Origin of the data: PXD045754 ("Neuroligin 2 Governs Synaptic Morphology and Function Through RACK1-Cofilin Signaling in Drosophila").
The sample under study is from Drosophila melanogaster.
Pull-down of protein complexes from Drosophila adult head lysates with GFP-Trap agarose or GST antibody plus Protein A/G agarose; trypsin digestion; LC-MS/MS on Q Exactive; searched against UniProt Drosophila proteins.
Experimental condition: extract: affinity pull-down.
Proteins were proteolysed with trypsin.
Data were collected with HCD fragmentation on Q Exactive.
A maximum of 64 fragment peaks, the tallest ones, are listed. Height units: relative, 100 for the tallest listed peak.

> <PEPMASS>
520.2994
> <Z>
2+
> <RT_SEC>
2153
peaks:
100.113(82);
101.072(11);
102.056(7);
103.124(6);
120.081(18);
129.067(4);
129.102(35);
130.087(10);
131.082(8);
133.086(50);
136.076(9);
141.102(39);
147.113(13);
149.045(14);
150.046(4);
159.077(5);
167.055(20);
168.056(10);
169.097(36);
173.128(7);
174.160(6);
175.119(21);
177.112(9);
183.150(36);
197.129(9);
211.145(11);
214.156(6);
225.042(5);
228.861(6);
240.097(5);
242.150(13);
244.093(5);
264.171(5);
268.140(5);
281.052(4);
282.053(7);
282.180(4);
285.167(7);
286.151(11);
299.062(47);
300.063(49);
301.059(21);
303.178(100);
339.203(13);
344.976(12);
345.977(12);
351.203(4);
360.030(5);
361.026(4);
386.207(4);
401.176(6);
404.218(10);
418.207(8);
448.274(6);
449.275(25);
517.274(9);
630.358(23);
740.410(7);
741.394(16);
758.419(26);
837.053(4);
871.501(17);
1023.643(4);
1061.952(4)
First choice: APIQLVDQR
Confidence: very high, 99%
Other contenders: none in contention
Modifications: none
Formula: C45H78N14O14
Error: +2.0 ppm
From protein: Dusky (dy, Q9VYU7)
Organism: Drosophila melanogaster
Precursor neutral mass: 1038.584 Da
Order not shown by the fragments: A1-P2
Peak labels:
y1	175.119
y2	303.178
y3	418.207
y4	517.274
y5	630.358
y6	758.419
y7	871.501
b2	169.097
b3	282.180
y2-H2O	285.167
y2-NH3	286.151
y3-NH3	401.176
y6-H2O	740.410
y6-NH3	741.394
b3-H2O	264.171
a2	141.102
internal-PIQ	339.203
imm(Q)	101.072